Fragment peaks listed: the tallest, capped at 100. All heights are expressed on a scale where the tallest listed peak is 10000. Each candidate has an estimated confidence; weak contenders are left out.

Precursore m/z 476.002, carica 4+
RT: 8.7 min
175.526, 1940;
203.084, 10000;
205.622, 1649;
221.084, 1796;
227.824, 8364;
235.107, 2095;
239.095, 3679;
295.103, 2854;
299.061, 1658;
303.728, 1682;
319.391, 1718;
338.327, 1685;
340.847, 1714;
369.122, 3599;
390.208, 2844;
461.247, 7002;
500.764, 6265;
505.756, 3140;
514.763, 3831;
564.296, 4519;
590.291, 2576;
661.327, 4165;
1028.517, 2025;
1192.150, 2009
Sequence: AYTKAHAEGVVIAEATNR
Conf.: 90%
Close rivals: none in contention
Modifications: none; Elemental formula: C82H133N25O27; Calculated mass: 1899.9803 Da; Explained intensity: 39%; Cleavages seen: 7 of 17; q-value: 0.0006; Observed mass: 1899.979 Da; Order taken from the database: A1-Y2, T3-V10, T16-R18
Marked peaks:
235.107,b2
390.208,y3
461.247,y4
505.756,b10-H2O++
514.763,b10++
564.296,b11++
590.291,y5
661.327,y6
1028.517,b10

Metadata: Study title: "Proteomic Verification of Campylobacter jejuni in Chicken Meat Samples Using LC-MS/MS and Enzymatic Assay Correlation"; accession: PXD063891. Sample details: material: bacterial colonies isolated from retail chicken meat; medium: selective agar, microaerobic, 37 °C; extract: whole-cell lysate, in-gel trypsin digest. enzyme=trypsin. Acquisition instrument: Orbitrap Exploris 240.